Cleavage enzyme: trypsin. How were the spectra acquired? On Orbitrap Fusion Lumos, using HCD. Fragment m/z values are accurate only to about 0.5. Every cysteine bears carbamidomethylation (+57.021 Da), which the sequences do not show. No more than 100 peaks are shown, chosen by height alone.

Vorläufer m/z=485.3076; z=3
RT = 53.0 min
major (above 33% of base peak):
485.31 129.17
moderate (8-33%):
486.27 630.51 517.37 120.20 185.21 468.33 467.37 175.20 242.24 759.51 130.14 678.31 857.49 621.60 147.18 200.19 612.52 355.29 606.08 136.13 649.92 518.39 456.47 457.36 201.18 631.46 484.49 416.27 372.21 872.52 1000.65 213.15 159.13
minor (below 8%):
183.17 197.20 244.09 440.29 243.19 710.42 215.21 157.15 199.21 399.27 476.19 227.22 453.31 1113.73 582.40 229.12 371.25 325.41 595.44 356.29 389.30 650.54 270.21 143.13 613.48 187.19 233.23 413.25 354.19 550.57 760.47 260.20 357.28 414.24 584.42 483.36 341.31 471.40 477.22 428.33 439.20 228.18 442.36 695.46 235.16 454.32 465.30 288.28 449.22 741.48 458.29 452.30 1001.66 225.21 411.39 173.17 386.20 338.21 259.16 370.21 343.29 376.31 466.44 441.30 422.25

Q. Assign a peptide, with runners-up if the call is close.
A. {"VLKIQLELTQLR": "99%"}

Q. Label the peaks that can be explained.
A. y1 (175.20), a2 (185.21), b2 (213.15), y2 (288.28), b3 (341.31), y3 (416.27), y4 (517.37), y4+i (518.39), b5 (582.40), y5-H2O or y10-H2O^2 (612.52), y10^2 (621.60), y5 (630.51), y5+i (631.46), y11^2 (678.31), b6 (695.46), y6 (759.51), y6+i (760.47), y7 (872.52), y8 (1000.65), y8+i (1001.66), y9 (1113.73)

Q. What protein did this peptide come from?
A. Myosin heavy chain (A0A913XA98), residues 1544 to 1555 (shared; other genes: 1).

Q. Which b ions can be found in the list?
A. b2, b3, b5 and b6.

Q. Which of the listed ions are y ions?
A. y1, y2, y3, y4, y5, y6, y7, y8, y9, y10 and y11.

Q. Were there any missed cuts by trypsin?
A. 1, on the C-terminal side of K3.